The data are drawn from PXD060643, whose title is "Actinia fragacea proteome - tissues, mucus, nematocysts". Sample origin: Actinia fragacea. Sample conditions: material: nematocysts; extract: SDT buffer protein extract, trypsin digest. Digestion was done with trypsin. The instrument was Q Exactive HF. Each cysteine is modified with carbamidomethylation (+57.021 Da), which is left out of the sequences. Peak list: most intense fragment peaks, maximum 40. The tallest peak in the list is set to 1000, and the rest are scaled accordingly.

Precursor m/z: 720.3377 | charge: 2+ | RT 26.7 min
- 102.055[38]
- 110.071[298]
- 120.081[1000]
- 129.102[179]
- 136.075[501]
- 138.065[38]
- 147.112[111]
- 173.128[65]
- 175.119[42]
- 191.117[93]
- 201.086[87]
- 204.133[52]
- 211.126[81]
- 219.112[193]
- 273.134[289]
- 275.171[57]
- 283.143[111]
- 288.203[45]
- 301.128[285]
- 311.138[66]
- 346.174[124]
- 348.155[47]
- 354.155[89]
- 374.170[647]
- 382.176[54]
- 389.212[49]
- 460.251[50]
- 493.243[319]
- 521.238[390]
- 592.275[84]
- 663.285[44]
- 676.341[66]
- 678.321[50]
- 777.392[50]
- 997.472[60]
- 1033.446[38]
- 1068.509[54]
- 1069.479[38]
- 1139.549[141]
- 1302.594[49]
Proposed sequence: HYAAGYVSMANAGK
Match probability: 99%
Modifications: none | Formula: C63H94N18O19S | Calculated monoisotopic mass: 1438.6663 Da | Mass error: -3.8 ppm | Backbone bonds with an ion: 10 of 13 | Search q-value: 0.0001 | Protein: Peptidyl-prolyl cis-trans isomerase (LOC116286995, A0A6P8H1B5)
Peak labels: 110.071 imm(H), 129.102 y(1)-H2O, 136.075 imm(Y), 147.112 y(1), 204.133 y(2), 273.134 a(2), 275.171 y(3), 301.128 b(2), 354.155 b(3)-H2O, 389.212 y(4), 460.251 y(5), 663.285 b(6), 678.321 y(7), 777.392 y(8), 997.472 y(10), 1033.446 b(10)-H2O, 1068.509 y(11), 1139.549 y(12)